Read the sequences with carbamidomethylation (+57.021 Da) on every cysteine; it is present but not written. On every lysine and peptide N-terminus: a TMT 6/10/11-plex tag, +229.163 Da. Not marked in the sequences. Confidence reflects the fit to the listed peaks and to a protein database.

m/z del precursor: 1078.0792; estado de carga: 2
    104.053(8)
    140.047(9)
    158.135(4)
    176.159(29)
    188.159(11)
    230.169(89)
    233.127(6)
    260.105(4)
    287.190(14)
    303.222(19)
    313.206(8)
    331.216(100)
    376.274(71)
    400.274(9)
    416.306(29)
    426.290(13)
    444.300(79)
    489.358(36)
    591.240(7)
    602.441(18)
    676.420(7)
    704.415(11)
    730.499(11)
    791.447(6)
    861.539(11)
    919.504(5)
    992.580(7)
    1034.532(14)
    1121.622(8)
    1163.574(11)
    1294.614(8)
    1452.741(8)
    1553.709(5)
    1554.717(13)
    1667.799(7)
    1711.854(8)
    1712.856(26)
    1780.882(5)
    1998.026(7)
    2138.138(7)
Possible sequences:
  TLPYSQDEMMQIIK (confident)
Modified residues: only the fixed ones | Chemical formula: C90[13C]8H161N19[15N]2O28S2 | Mass error: -1.5 ppm | Protein match: RuvB-like helicase (NEMVEDRAFT_v1g186514, A7S760) | Position in protein: 362-375 | Neutral mass: 2154.144 Da | Residues whose order the peaks leave open: P3-Y4
Peaks accounted for: 104.053: immonium M | 230.169: tag ion | 260.105: internal MQ | 303.222: a1 | 331.216: b1 | 376.274: y1 | 416.306: a2 | 426.290: b2-H2O | 444.300: b2 | 489.358: y2 | 591.240: internal PYSQD | 602.441: y3 | 676.420: a4 | 704.415: b4 | 730.499: y4 | 791.447: b5 | 861.539: y5 | 919.504: b6 | 992.580: y6 | 1034.532: b7 | 1121.622: y7 | 1163.574: b8 | 1294.614: b9 | 1553.709: b11 | 1711.854: y12

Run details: The biological material was derived from Nematostella vectensis. Experimental condition: material: decellularized mesoglea (extracellular matrix). Enzyme used for proteolysis: trypsin. The instrument in this experiment was Q Exactive.